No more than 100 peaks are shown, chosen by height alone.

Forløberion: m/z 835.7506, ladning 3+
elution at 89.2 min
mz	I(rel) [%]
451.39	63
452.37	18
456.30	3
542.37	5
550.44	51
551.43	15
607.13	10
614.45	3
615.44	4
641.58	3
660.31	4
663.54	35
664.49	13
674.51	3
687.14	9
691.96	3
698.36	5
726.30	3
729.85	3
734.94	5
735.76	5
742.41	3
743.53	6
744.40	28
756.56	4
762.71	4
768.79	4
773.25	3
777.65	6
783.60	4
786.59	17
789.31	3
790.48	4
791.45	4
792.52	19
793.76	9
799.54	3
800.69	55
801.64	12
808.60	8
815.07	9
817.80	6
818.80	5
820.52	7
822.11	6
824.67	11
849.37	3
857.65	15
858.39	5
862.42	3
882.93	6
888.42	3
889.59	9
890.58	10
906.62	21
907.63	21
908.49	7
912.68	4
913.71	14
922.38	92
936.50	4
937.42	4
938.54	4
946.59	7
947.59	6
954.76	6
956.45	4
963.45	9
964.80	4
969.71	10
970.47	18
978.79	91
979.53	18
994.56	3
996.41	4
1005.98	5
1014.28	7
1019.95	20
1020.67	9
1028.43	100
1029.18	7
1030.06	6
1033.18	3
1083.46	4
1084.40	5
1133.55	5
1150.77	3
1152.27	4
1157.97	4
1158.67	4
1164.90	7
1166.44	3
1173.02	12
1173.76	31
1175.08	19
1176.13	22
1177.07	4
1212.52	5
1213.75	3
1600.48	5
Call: [TMTpro]-HMSEFM[Oxidation]EC[Carbamidomethyl]NLNELVK[TMTpro]
ID confidence: probable, 95%
Modifications: a TMTpro tag on the N-terminus, oxidation on M6, carbamidomethylation on C8 and a TMTpro tag on K15; Molecular formula: C95[13C]14H175N23[15N]4O33S3; Calculated mass: 2504.2359 Da; Error: -2.4 ppm; Matched intensity: 53%; Taxon: Homo sapiens; Measured neutral mass: 2504.230 Da; Residues whose order the peaks leave open: H1-S3, E4-F5, N9-L10
Peak annotations: y(1)+ 451.39; y(1)+ iso1 452.37; y(2)+ 550.44; y(2)+ iso1 551.43; b(7)++ 607.13; b(3)+ 660.31; y(3)+ 663.54; y(3)+ iso1 664.49; b(8)++ 687.14; y(4)+ 792.52; b(10)++ 800.69; b(11)++ 857.65; y(5)-NH3+ 889.59; y(5)+ 906.62; b(12)++ 922.38; b(5)+ 936.50; b(13)-H2O++ 969.71; b(13)++ 978.79; b(14)++ 1028.43; b(6)+ 1083.46; b(7)+ 1212.52

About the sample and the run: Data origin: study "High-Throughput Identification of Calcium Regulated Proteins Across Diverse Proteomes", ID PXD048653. Sampled organism(s): Homo sapiens. Experimental condition: strain: HEK293T; material: cell lysate, soluble fraction after heating; treatment: thermal gradient 42-62 °C (PISA); fraction: 3. Digestion of the proteins employed trypsin. Instrument: Orbitrap Eclipse; fragmentation: CID. Fragment m/z values are accurate only to about 0.5.